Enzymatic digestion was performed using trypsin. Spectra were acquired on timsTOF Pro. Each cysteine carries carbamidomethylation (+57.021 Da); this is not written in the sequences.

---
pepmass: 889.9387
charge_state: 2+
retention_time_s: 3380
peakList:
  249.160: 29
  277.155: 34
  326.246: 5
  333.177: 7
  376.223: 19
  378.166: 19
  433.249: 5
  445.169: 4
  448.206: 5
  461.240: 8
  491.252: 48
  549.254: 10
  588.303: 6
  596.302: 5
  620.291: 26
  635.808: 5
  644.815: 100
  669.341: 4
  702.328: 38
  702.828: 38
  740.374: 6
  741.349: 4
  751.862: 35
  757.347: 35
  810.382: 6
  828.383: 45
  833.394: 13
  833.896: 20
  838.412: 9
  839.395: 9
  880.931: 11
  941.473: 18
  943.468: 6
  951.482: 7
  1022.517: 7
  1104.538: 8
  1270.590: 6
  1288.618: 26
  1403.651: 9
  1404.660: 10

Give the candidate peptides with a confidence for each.
#1 LYVDPSYIAHATDDAK 99%

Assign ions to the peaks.
* 333.177 = y3
* 448.206 = y4
* 549.254 = y5
* 620.291 = y6
* 757.347 = y7
* 828.383 = y8
* 941.473 = y9
* 1104.538 = y10
* 1288.618 = y12
* 644.815 = y12++
* 1403.651 = y13
* 702.328 = y13++
* 751.862 = y14++
* 833.394 = y15++
* 277.155 = b2
* 376.223 = b3
* 491.252 = b4
* 588.303 = b5
* 838.412 = b7
* 951.482 = b8
* 1022.517 = b9
* 810.382 = y8-H2O
* 635.808 = y12-H2O++
* 249.160 = a2
* 880.931 = parent-H2O++
* 378.166 = int YVD
* 461.240 = int PSYI
* 669.341 = int PSYIAH
* 702.828 = y13++ isotope
* 833.896 = y15++ isotope
* 1404.660 = y13 isotope

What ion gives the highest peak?
The identity of the m/z 644.815 peak is y12++: the last 12 residues (PSYIAHATDDAK), charge 2+.

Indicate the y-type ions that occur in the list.
y3, y4, y5, y6, y7, y8, y9, y10, y12, y13, y14 and y15.

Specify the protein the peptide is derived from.
Proline iminopeptidase (BJG266_LOCUS29771, A0A815W823, Adineta steineri), residues 220 to 235; it is shared, with other genes numbering 9.